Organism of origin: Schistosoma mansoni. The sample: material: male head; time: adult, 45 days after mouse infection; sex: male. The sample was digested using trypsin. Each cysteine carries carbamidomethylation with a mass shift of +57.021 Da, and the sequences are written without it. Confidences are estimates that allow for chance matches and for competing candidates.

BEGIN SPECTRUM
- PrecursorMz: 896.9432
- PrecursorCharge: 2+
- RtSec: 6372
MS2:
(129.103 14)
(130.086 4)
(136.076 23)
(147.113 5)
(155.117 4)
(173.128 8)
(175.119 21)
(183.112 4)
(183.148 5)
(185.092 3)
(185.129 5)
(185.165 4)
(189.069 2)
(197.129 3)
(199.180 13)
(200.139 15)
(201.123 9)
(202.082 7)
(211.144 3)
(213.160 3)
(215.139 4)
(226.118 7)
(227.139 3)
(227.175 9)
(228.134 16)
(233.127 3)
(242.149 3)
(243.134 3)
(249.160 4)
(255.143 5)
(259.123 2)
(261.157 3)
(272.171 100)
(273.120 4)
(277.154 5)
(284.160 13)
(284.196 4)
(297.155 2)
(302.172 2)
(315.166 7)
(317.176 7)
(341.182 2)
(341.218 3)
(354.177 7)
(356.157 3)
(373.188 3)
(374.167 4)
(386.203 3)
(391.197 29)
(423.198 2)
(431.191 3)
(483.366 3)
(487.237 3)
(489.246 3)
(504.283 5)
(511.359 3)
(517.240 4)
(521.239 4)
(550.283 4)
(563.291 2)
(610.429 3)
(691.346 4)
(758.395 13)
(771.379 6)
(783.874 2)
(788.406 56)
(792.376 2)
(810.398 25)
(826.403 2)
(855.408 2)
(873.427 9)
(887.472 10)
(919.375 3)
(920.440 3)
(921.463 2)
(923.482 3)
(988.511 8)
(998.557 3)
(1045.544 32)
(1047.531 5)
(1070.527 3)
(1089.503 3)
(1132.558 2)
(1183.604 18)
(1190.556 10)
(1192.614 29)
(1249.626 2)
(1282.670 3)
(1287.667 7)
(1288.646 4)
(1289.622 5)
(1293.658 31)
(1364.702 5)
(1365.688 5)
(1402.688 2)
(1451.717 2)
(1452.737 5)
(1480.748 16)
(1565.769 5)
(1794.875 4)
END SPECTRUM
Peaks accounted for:
- y1, 175.119
- y2, 272.171
- y6, 758.395
- y7, 873.427
- y9, 1089.503
- y10, 1190.556
- y11, 1289.622
- y12, 1402.688
- y13, 1565.769
- b2, 228.134
- b3, 391.197
- b4, 504.283
- y2-NH3, 255.143
- y7-H2O, 855.408
- b3-H2O, 373.188
- b3-NH3, 374.167
- b7-NH3, 788.406
- a2, 200.139
- internal-VT-CO, 173.128
- internal-VT-H2O, 183.112
- internal-LV-CO, 185.165
- internal-VT, 201.123
- internal-LV, 213.160
- internal-LY-CO, 249.160
- internal-LY, 277.154
- internal-VTT-H2O, 284.160
- internal-VTT, 302.172
- internal-KDP, 341.182
- imm. Y, 136.076
Proposed sequence: NLYLVTTDN(deam)GWKDPR
Estimated probability: 0.99
Modifications: deamidation on N9
Formula: C80H121N21O26
Calculated monoisotopic mass: 1791.8792 Da
Mass error: -4.1 ppm
Intensity explained: 47%
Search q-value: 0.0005
Neutral mass: 1791.872 Da
Stretches of unproven order: N1-L2, T7-D8, G10-D13